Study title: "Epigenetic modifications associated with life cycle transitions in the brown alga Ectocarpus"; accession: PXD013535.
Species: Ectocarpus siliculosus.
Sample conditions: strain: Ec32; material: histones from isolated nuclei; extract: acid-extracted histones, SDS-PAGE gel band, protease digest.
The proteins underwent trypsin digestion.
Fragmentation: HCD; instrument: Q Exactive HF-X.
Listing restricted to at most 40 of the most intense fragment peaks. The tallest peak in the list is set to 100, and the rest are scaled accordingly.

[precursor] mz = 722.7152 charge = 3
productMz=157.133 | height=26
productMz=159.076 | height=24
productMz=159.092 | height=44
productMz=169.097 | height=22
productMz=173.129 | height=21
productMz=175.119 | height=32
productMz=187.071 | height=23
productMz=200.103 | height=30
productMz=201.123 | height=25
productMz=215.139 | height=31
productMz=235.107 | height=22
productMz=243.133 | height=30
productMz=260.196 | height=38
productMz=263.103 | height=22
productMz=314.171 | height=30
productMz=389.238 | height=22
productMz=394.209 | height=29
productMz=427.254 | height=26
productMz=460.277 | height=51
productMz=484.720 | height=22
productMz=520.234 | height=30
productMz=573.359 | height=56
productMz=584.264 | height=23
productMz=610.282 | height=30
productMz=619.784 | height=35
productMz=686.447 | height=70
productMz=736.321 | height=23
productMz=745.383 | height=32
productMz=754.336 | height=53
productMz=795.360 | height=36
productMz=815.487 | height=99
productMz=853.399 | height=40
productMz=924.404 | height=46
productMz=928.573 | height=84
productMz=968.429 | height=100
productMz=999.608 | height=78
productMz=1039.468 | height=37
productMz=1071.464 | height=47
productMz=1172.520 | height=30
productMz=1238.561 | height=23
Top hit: APPQSEGSVDAQALEIIAELK (0.90) or PAPQSEGSVDAQALEIIAELK (0.05)
Modifications: none
Chemical formula: C94H156N24O34
Theoretical neutral mass: 2165.1216 Da
Mass error: +1.0 ppm
Bonds covered: 15 of 20
Protein match: Mercuric reductase (Esi_0006_0185, D8LQL6)
Organism: Ectocarpus siliculosus
Measured neutral mass: 2165.124 Da
Order not shown by the fragments: A1-P2, P3-Q4, S5-E6, G7-S8, L20-K21
Labelled peaks for the first candidate: 159.076 (int EG-CO), 169.097 (b2), 187.071 (int EG), 200.103 (int AQ), 215.139 (int LE-CO), 243.133 (int LE), 260.196 (y2), 314.171 (int ALE), 389.238 (y3), 394.209 (b4), 427.254 (int ALEI), 460.277 (y4), 573.359 (y5), 610.282 (b6), 686.447 (y6), 736.321 (b8-H2O), 754.336 (b8), 815.487 (y7), 853.399 (b9), 928.573 (y8), 968.429 (b10), 999.608 (y9), 1039.468 (b11), 1238.561 (b13)